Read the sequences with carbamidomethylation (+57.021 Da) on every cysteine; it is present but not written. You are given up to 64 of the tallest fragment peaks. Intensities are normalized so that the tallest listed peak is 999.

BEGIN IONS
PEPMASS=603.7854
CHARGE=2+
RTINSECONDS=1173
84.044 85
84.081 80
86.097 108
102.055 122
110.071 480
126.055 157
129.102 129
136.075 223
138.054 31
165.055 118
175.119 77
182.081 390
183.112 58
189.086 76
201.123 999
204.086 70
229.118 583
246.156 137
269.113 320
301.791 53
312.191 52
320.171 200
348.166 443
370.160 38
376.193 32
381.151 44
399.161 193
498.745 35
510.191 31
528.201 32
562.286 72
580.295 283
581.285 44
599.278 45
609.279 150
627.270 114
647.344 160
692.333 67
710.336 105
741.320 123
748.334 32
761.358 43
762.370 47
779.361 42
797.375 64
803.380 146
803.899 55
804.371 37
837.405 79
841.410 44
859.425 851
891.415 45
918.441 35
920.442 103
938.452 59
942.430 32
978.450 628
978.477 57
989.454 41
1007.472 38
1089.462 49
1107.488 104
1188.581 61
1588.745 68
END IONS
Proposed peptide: VESSSHPLTSY
How sure: 0.99
Modified residues: none
Molecular formula: C52H79N13O20
Calculated monoisotopic mass: 1205.5564 Da
Precursor mass error: -0.2 ppm
Bond coverage: 7 of 10
Protein: Orotidine 5'-phosphate decarboxylase (SMACR_07225, A0A8S8ZL45)
Location: 19-29
Species: Sordaria macrospora
Specificity: one end was not made by the enzyme
Stretches of unproven order: S4-H6, P7-L8
Ion assignments: a2+ = 201.123, y9+ = 978.450, b2+ = 229.118, imm(H) = 110.071, y1+ = 182.081, y2+ = 269.113, y5+ = 580.295, imm(Y) = 136.075, internal-SSSH = 399.161, imm(E) = 102.055, b6+ = 627.270, imm(L/I) = 86.097, y10+ = 1107.488, b9-H2O+ = 920.442, imm(E-H2O) = 84.044, b8+ = 837.405, internal-TS = 189.086, y5-H2O+ = 562.286, b9+ = 938.452, internal-PLT = 312.191, y8+ = 891.415, a6+ = 599.278, b10-H2O+ = 1007.472, y3+ = 370.160

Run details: The sample is from Sordaria macrospora. Sample details: strain: R19027 (wild type); genotype: wild type; genome: PRJNA391581; material: mycelium; time: 7 days; medium: BMM liquid medium; method: trypsin digestion, pH 8. Digestion enzyme: trypsin.